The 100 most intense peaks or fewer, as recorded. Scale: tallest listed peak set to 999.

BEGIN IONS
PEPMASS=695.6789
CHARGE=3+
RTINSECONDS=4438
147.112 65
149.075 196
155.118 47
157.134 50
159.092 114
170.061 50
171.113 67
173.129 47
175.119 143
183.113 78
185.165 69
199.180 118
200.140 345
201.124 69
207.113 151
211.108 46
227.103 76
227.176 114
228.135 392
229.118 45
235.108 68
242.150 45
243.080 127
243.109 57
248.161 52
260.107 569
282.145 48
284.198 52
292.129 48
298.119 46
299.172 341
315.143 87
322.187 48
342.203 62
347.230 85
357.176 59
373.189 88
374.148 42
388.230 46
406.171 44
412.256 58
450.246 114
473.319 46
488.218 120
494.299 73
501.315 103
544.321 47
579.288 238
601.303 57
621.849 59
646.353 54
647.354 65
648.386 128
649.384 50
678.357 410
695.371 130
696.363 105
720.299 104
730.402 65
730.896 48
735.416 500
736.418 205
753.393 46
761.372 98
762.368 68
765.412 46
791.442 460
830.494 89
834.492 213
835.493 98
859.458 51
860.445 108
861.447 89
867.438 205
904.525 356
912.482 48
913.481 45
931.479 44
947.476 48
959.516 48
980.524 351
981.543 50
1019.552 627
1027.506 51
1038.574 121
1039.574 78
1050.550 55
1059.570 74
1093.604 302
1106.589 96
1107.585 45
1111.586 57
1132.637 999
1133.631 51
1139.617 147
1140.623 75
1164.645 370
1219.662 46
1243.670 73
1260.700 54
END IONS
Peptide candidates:
1. WQYQNPETGFVSFLNVR	high
PTMs: none
Chemical formula: C97H137N25O27
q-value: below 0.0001
Stretches of unproven order: W1-Q2, Y3-N5, P6-E7, N15-V16
Matched peaks: 159.09 is imm W | 175.12 is y1 | 298.12 is b2-NH3 | 315.14 is b2 | 388.23 is y3 | 501.32 is y4 | 648.39 is y5 | 649.38 is y5 isotope | 720.30 is b5 | 735.42 is y6 | 736.42 is y6 isotope | 834.49 is y7 | 835.49 is y7 isotope | 981.54 is y8 | 1038.57 is y9 | 1039.57 is y9 isotope | 1139.62 is y10 | 1140.62 is y10 isotope
Probable second peptide in the scan: MQLDLLVEQFR, charge 2, m/z 696.37; its peaks: 260.11 is b2 | 322.19 is y2 | 373.19 is b3 | 450.25 is y3 | 488.22 is b4 | 579.29 is y4 | 601.30 is b5 | 678.36 is y5 | 791.44 is y6 | 904.53 is y7 | 1019.55 is y8 | 1132.64 is y9 | 1260.70 is y10

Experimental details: The sample was obtained from Maribacter sp. MAR_2009_72. Sample details: strain: MAR_2009_72 (DSM 29384); material: cells; medium: HaHa_100V with 0.3 g/L casamino acids; treatment: galactose; dose: 2 g/L; time: harvest at OD600 0.25. Enzymatic digestion was performed using trypsin. For these measurements the instrument was Q Exactive HF and fragmentation was done by HCD.